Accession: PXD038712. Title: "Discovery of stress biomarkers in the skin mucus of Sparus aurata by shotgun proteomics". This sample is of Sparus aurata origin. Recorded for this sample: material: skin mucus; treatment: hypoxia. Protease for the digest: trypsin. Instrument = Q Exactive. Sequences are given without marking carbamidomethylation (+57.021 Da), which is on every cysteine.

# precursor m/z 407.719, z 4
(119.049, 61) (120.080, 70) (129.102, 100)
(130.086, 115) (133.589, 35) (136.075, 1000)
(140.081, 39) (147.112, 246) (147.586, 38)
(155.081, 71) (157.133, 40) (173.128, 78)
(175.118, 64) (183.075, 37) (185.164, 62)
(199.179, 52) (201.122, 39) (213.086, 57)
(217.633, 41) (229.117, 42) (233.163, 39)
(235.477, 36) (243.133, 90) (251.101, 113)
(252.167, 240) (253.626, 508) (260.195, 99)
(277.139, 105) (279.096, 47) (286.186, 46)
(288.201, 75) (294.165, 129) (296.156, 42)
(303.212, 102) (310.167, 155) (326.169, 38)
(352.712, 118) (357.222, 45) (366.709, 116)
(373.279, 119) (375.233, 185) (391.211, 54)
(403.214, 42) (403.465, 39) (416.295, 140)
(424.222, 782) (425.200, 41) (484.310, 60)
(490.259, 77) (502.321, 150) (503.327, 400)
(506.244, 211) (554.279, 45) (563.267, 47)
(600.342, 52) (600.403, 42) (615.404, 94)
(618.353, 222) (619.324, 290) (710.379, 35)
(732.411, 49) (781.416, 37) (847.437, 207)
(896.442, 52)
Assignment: HRPDLIDYDSLRK
How sure: very strong, 99%
Modifications: none
Monoisotopic mass: 1626.8478 Da
Bond coverage: 10 of 12
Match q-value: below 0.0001
Organism: Sparus aurata
Measured neutral mass: 1626.847 Da
Marked peaks: y1 at 147.112, y2 at 303.212, y3 at 416.295, y4 at 503.327, y4²⁺ at 252.167, y5 at 618.353, y6 at 781.416, y6²⁺ at 391.211, y7 at 896.442, b2 at 294.165, b2²⁺ at 147.586, b4 at 506.244, b4²⁺ at 253.626, b5 at 619.324, b5²⁺ at 310.167, b6 at 732.411, b6²⁺ at 366.709, b7 at 847.437, b7²⁺ at 424.222, b9²⁺ at 563.267, y1-H2O at 129.102, y1-NH3 at 130.086, y2-NH3 at 286.186, y5-H2O at 600.342, b2-NH3 at 277.139, parent-H2O⁴⁺ at 403.214, parent-NH3⁴⁺ at 403.465, internal-SL-CO at 173.128, internal-SL at 201.122, internal-PD at 213.086, internal-DL at 229.117, internal-DY-CO at 251.101, internal-DY at 279.096, internal-PDL at 326.169, internal-SLR at 357.222, internal-PDLID at 554.279, immonium Y at 136.075